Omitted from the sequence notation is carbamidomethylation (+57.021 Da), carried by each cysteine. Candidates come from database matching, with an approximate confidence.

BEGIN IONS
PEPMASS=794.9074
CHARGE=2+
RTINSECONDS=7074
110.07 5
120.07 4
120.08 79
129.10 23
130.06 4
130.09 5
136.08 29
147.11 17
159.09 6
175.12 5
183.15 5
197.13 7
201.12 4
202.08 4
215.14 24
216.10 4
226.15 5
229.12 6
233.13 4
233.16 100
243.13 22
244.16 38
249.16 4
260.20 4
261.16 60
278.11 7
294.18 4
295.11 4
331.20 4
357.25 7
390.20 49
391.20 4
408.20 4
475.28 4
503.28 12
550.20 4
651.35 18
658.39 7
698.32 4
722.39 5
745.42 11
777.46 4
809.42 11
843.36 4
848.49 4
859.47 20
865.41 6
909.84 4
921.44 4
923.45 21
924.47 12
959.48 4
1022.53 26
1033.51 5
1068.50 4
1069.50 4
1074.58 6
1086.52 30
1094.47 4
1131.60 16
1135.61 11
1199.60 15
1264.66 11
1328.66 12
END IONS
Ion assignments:
| m/z | ion |
|---|---|
| 147.11 | y1 |
| 244.16 | y2 |
| 357.25 | y3 |
| 651.35 | y5 |
| 722.39 | y6 |
| 809.42 | y7 |
| 923.45 | y8 |
| 1086.52 | y9 |
| 1199.60 | y10 |
| 1328.66 | y11 |
| 261.16 | b2 |
| 390.20 | b3 |
| 503.28 | b4 |
| 129.10 | y1-H2O |
| 130.09 | y1-NH3 |
| 226.15 | y2-H2O |
| 658.39 | y6-CH4SO |
| 745.42 | y7-CH4SO |
| 859.47 | y8-CH4SO |
| 1022.53 | y9-CH4SO |
| 1069.50 | y9-NH3 |
| 1135.61 | y10-CH4SO |
| 1264.66 | y11-CH4SO |
| 921.44 | b8-NH3 |
| 1068.50 | b9-NH3 |
| 233.16 | a2 |
| 202.08 | int NS |
| 215.14 | int IE-CO |
| 243.13 | int IE |
| 278.11 | int YN |
| 295.11 | int FM[+15.9949] |
| 408.20 | int FM[+15.9949]L |
| 120.08 | imm(F) |
| 136.08 | imm(Y) |
What it could be: {"FIELYNSAFM[+15.9949]LPK": "99%"}
Mods: oxidation on M10
Elemental formula: C76H113N15O20S
Calculated monoisotopic mass: 1587.8007 Da
Error: -0.3 ppm
Bond coverage: 10 of 12
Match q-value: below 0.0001
Protein's organism: Mytilus edulis
Residues whose order the peaks leave open: F1-I2, F9-M10

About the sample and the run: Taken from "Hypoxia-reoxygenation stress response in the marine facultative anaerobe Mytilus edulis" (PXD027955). This sample is of Mytilus edulis origin. The sample: material: digestive gland mitochondria; extract: phosphoprotein enrichment; treatment: hypoxia-reoxygenation (10 min anoxia, 15 min reoxygenation). Proteolytic enzyme: trypsin. Data acquired on Q Exactive.